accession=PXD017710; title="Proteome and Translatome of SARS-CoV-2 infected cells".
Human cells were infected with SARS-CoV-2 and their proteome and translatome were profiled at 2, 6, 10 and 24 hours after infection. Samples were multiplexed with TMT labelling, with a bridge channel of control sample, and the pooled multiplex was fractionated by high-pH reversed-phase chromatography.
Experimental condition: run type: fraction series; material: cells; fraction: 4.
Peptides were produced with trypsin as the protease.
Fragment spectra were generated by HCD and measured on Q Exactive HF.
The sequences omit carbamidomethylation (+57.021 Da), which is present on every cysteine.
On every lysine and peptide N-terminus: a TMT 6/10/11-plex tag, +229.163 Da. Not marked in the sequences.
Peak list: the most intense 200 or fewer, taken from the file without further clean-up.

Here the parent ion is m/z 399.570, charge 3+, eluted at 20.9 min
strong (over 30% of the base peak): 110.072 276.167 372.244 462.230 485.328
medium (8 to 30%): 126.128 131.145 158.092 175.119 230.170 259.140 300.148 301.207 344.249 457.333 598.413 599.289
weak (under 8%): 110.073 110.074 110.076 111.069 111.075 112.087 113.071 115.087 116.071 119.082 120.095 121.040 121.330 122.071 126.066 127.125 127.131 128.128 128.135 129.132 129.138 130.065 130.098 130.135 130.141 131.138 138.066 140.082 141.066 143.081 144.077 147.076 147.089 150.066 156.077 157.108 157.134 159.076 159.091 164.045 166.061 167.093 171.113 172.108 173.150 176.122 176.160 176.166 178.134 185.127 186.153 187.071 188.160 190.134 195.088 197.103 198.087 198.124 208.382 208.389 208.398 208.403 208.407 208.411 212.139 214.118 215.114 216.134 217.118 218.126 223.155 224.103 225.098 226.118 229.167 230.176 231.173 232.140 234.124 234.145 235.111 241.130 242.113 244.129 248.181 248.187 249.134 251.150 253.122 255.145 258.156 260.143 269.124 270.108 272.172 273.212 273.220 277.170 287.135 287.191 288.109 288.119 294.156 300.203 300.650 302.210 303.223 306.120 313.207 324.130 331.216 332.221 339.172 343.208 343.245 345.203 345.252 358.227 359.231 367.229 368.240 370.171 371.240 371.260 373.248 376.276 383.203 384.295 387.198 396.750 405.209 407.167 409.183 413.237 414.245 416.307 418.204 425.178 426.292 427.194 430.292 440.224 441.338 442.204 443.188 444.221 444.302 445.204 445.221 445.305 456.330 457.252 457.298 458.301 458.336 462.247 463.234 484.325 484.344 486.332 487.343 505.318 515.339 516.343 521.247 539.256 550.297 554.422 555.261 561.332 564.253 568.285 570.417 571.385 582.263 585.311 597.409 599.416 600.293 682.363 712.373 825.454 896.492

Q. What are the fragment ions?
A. {"110.07": "imm(H)", "112.09": "imm(R-NH3)", "126.13": "tag reporter", "127.13": "tag reporter", "127.13": "tag reporter", "128.13": "tag reporter", "128.14": "tag reporter", "129.13": "tag reporter", "129.14": "tag reporter", "130.14": "tag reporter", "130.14": "tag reporter", "131.14": "tag reporter", "131.15": "tag reporter", "157.11": "y1-H2O+", "157.13": "AL-CO internal", "158.09": "y1-NH3+", "159.08": "GE-CO internal", "167.09": "HG-CO internal", "175.12": "y1+", "176.12": "y1+ iso1", "185.13": "AL internal", "187.07": "GE internal", "195.09": "HG internal", "223.16": "LH-CO internal", "230.17": "tag ion", "231.17": "tag ion iso1", "251.15": "LH internal", "258.16": "y2-H2O+", "259.14": "y2-NH3+", "260.14": "y2-NH3+ iso1", "270.11": "GET-H2O internal", "273.21": "a1+", "276.17": "y2+", "277.17": "y2+ iso1", "288.12": "GET internal", "300.15": "y5++", "300.65": "y5++ iso1", "301.21": "b1+", "302.21": "b1+ iso1", "306.12": "HGE-H2O internal", "324.13": "HGE internal", "344.25": "a2+", "345.25": "a2+ iso1", "359.23": "b5-H2O++", "368.24": "b5++", "372.24": "b2+", "373.25": "b2+ iso1", "387.20": "y3-H2O+", "396.75": "b6++", "405.21": "y3+", "425.18": "HGET internal", "444.22": "y4-H2O+", "445.20": "y4-NH3+", "445.22": "y4-H2O+ iso1", "457.33": "a3+", "458.34": "a3+ iso1", "462.23": "y4+", "463.23": "y4+ iso1", "485.33": "b3+", "486.33": "b3+ iso1", "570.42": "a4+", "582.26": "y5-NH3+", "598.41": "b4+", "599.29": "y5+", "599.42": "b4+ iso1", "600.29": "y5+ iso1", "712.37": "y6+", "825.45": "y7+", "896.49": "y8+"}

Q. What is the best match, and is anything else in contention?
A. AALLHGETR (confidence 0.99)

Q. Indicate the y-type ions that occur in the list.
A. y1, y2, y3, y4, y5, y6, y7 and y8.

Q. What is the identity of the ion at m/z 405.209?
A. The peak at m/z 405.209 comes from y3+, that is, the last 3 residues (ETR), charge 1+.